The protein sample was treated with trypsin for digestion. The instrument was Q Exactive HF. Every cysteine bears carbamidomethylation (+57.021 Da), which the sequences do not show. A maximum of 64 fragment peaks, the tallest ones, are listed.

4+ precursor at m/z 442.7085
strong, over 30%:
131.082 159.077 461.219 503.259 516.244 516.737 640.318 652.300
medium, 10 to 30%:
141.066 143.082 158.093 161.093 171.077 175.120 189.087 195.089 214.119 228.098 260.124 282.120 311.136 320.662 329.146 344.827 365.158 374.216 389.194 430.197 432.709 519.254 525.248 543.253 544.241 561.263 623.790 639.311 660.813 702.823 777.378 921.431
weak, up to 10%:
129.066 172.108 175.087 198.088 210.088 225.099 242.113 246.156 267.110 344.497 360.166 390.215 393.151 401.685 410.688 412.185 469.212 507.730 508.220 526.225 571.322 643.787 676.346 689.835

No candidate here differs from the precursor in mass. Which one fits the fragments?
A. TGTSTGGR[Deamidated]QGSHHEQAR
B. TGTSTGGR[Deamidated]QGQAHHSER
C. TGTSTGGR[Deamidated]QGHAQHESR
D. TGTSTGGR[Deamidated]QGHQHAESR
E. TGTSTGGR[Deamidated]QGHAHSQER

TGTSTGGR[Deamidated]QGSHHEQAR, choice A. Looking at matched b and y ions, we get 16 for A, 10 for B, 9 for C, 9 for D and 10 for E.

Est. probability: 0.90
Fragment ions:
a2: 131.082
b2-H2O: 141.066
y1-NH3: 158.093
b2: 159.077
int(TS-CO): 161.093
int(TS-H2O): 171.077
y1: 175.120
int(TS): 189.087
int(SH): 225.099
b3-H2O: 242.113
y2: 246.156
b3: 260.124
int(HE): 267.110
int(GSH): 282.120
y5²⁺: 320.662
b4-H2O: 329.146
b8²⁺: 360.166
y3: 374.216
y6²⁺: 389.194
b5-H2O: 430.197
y7²⁺: 432.709
y8²⁺: 461.219
y4: 503.259
y9-H2O²⁺: 516.244
y9-NH3²⁺: 516.737
y9²⁺: 525.248
b7-H2O: 544.241
y11-NH3²⁺: 623.790
y5: 640.318
y12-NH3²⁺: 652.300
y12²⁺: 660.813
y13-NH3²⁺: 702.823
y6: 777.378
y8: 921.431